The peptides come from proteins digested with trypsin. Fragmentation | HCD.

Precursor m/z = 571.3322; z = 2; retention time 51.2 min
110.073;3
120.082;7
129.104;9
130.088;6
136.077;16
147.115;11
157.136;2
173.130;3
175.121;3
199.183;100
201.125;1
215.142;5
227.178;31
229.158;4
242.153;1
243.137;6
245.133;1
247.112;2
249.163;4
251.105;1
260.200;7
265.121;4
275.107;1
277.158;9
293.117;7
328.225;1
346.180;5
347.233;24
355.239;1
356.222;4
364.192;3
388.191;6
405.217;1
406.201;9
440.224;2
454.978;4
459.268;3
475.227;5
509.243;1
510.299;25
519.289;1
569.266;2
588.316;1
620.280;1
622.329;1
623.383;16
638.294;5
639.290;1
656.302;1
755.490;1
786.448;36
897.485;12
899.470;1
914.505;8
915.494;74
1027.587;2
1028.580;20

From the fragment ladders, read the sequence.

The 2+ precursor at m/z 571.3322 corresponds to a neutral mass of 1140.650 Da.

Start at 19.018 (water plus a proton) and follow the y series from the C-terminus:
y1 147.115: +128.097 = K
y2 260.200: +113.085 = L/I
y3 347.233: +87.033 = S
y4 510.299: +163.066 = Y
y5 623.383: +113.084 = L/I
y6 786.448: +163.065 = Y
y7 915.494: +129.046 = maybe E
y8 1028.580: +113.086 = L/I
Spacing between the final y ion and MH+: 113.08 = L/I

Start at 1.007 (a proton) and follow the b series from the N-terminus:
b2 227.178: +226.171 = maybe L/I + L/I
b3 356.222: +129.044 = maybe E
b4 519.289: +163.067 = Y

That gives LL[gap 129.044]YLYSLK; these steps do not settle the rest. Any L could be I.

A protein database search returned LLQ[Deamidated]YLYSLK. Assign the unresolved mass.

Gap 129.044 -> Q[Deamidated] (129.043)
Peptide mass: 1140.643 Da (calculated).

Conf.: very high
Explained peaks: 129.104 y(1)-18, 130.088 y(1)-17, 136.077 imm Y, 147.115 y(1), 173.130 internal-SL-28, 199.183 a(2), 201.125 internal-SL, 215.142 internal-LQ[Deamidated]-28, 227.178 b(2), 243.137 internal-LQ[Deamidated], 249.163 internal-YL-28, 251.105 internal-YS, 260.200 y(2), 265.121 internal-Q[Deamidated]Y-28, 277.158 internal-YL, 293.117 internal-Q[Deamidated]Y, 328.225 a(3), 346.180 internal-LYS-18, 347.233 y(3), 356.222 b(3), 364.192 internal-LYS, 406.201 internal-LQ[Deamidated]Y, 440.224 internal-YLY, 510.299 y(4), 519.289 b(4), 569.266 internal-Q[Deamidated]YLY, 623.383 y(5), 786.448 y(6), 897.485 y(7)-18, 915.494 y(7), 1028.580 y(8)